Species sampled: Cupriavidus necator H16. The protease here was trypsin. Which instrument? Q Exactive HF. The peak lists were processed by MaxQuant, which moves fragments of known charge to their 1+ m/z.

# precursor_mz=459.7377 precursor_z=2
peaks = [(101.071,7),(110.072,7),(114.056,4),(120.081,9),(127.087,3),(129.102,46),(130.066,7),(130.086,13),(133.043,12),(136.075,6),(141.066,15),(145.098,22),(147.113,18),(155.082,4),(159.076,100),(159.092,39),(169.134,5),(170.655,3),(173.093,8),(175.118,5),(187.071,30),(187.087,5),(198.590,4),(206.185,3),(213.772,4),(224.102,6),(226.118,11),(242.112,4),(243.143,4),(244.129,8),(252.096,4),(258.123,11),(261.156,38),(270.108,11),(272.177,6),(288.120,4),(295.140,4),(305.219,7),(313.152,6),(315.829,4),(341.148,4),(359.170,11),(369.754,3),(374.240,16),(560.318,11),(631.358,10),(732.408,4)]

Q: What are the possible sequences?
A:
1. DATAWLNK (prob. 99%)

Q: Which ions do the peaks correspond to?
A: 147.113 (y1+), 261.156 (y2+), 374.240 (y3+), 560.318 (y4+), 631.358 (y5+), 732.408 (y6+), 187.071 (b2+), 288.120 (b3+), 129.102 (y1-H2O+), 130.086 (y1-NH3+), 243.143 (y2-H2O+), 244.129 (y2-NH3+), 270.108 (b3-H2O+), 341.148 (b4-H2O+), 159.076 (a2+), 145.098 (internal AT-CO), 155.082 (internal AT-H2O), 173.093 (internal AT), 258.123 (internal AW), 359.170 (internal TAW), 159.092 (imm. W)

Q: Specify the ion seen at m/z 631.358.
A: The peak at m/z 631.358 comes from y5+, that is, the last 5 residues (AWLNK), charge 1+.

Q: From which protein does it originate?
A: Negative regulator of sigma24 activity (rseB, Q0K8M7), residues 47 to 54.

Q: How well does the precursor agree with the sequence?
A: That is an error of +0.2 ppm, since the calculated m/z is 459.7376.